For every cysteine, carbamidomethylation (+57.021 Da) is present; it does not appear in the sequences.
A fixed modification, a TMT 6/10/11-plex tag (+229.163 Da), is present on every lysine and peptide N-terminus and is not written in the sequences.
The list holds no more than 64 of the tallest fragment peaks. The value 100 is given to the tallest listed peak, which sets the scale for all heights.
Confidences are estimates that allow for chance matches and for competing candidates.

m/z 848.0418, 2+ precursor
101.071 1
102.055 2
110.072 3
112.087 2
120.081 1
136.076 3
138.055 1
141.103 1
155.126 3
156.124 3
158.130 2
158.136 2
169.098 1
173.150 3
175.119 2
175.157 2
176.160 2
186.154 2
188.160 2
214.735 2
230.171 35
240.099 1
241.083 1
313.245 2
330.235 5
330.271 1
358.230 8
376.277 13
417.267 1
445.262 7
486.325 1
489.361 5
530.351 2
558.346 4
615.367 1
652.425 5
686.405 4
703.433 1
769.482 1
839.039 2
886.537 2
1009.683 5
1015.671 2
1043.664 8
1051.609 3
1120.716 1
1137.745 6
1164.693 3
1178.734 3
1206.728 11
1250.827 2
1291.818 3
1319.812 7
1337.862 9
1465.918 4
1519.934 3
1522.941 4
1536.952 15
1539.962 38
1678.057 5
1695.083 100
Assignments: 376.277 y1 +K, 489.361 y2 +I, 652.425 y3 +Y, 1009.683 y4 +K, 1137.745 y5 +Q, 1250.827 y6 +I, 1337.862 y7 +S, 358.230 b1 +Q, 445.262 b2 +S, 558.346 b3 +I, 686.405 b4 +Q, 1043.664 b5 +K, 1206.728 b6 +Y, 1319.812 b7 +I, 1120.716 y5-NH3, 330.235 a1, 417.267 a2, 530.351 a3, 1015.671 a5, 1178.734 a6, 1291.818 a7, 839.039 prec-H2O++, 1695.083 prec, 101.071 imm(Q), 136.076 imm(Y), 230.171 intact tag
Peptide matches: {"QSIQKYIK": "99%"}
Chemical formula: C70[13C]12H138N15[15N]3O19
Theoretical neutral mass: 1694.0699 Da
Matched intensity: 67%
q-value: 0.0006
Taxon: Homo sapiens
Neutral mass: 1694.069 Da
Stretches of unproven order: none

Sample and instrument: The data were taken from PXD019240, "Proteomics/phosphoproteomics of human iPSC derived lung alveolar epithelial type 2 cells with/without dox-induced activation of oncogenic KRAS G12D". Organism of origin: Homo sapiens. Sample conditions: strain: iPSC line with NKX2-1 GFP and SFTPC tdTomato reporters; material: iPSC-derived alveolar epithelial type 2 cells; genotype: doxycycline-inducible KRAS G12D in AAVS1; extract: whole proteome; tmt mix: doxycycline vs vehicle. Protease used: trypsin. The instrument used was Q Exactive HF-X. Fragment m/z values are singly charged equivalents where a charge could be assigned, and as recorded otherwise.